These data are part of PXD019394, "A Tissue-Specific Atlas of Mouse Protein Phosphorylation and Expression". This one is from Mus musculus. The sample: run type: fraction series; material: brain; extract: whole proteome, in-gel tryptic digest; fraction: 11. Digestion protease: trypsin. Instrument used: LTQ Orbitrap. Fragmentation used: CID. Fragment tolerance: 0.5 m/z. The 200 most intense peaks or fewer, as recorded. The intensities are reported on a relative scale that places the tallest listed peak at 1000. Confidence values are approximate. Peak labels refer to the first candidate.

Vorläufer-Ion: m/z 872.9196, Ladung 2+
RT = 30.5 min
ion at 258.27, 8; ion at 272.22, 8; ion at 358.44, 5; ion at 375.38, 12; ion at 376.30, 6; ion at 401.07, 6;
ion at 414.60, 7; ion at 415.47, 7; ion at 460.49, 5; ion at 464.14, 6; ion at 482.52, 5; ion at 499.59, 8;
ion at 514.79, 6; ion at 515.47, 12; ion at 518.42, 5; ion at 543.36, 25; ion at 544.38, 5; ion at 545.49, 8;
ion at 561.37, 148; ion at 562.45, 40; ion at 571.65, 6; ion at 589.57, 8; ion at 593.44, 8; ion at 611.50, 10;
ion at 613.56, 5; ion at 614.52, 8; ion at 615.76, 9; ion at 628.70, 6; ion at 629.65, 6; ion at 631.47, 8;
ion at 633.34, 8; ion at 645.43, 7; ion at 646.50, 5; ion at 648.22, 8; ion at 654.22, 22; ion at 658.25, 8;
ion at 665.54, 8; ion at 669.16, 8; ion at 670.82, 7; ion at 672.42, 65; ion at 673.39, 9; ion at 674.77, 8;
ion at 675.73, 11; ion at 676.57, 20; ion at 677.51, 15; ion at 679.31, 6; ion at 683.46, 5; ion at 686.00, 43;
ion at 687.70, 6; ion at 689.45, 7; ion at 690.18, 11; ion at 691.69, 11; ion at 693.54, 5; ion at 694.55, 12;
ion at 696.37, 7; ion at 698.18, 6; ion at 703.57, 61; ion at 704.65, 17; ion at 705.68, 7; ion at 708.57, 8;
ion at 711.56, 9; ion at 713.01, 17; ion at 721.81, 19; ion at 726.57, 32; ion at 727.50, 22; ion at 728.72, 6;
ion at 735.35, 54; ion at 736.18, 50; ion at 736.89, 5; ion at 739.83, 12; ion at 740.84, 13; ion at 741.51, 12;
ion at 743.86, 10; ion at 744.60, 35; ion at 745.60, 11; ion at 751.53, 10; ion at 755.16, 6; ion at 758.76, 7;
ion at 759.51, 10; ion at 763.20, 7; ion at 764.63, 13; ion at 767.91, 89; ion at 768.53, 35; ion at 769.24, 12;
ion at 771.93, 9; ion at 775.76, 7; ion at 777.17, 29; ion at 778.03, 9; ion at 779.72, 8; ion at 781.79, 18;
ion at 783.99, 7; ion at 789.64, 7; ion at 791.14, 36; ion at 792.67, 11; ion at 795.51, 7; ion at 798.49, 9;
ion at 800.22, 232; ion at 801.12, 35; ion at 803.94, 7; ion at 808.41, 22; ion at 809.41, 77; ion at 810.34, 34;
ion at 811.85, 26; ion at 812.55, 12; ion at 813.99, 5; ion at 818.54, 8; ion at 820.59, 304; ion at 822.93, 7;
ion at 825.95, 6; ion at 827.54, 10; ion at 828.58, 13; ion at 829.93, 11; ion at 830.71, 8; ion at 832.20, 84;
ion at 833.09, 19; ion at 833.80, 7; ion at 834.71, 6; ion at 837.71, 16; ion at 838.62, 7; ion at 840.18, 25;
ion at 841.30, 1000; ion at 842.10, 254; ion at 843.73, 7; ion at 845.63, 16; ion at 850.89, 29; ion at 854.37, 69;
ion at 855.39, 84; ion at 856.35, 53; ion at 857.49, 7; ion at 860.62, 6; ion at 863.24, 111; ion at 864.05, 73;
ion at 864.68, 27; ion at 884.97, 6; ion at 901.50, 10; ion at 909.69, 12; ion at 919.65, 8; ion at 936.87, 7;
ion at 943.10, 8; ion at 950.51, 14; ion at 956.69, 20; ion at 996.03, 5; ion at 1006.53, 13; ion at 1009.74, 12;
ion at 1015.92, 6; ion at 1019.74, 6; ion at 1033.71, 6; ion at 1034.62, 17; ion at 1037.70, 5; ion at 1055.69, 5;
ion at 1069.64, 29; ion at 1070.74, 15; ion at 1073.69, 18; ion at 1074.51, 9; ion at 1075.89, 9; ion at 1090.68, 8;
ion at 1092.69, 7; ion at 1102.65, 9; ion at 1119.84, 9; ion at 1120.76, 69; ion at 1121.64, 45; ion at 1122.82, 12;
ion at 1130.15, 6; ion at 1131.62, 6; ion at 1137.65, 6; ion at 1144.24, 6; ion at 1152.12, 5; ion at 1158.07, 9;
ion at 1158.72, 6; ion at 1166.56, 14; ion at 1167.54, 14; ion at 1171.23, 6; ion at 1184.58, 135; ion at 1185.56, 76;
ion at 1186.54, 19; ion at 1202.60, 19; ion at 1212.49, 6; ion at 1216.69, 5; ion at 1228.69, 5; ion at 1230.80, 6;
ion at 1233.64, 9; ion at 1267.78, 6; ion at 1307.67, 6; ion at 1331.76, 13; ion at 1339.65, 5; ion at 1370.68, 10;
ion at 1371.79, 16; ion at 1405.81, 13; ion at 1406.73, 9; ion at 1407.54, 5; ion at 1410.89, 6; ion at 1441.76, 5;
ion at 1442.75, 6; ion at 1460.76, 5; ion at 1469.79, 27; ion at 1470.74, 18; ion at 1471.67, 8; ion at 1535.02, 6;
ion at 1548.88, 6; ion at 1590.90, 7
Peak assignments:
- y4, 561.37
- y5 +D, 676.57
- b5, 672.42
- b6 +H, 809.41
- b8 +M(+15.99)I, 1069.64
- b9 +D, 1184.58
- b10^2+ +W, 686.00
- b11 +V, 1469.79
- b12^2+ +E, 800.22
- b5-H2O, 654.22
- y4 isotope, 562.45
- b5 isotope, 673.39
- b6 isotope, 810.34
- b8 isotope, 1070.74
- b11 isotope, 1470.74
Interpretation: RKEEEHM(+15.99)IDWVEK
Estimated probability: 99%
Explained intensity: 18%; Protein: ATP synthase peripheral stalk subunit b, mitochondrial (Atp5pb, Q9CQQ7); Location: 209-221; Species: Mus musculus; Order not shown by the fragments: R1-E5, M7-I8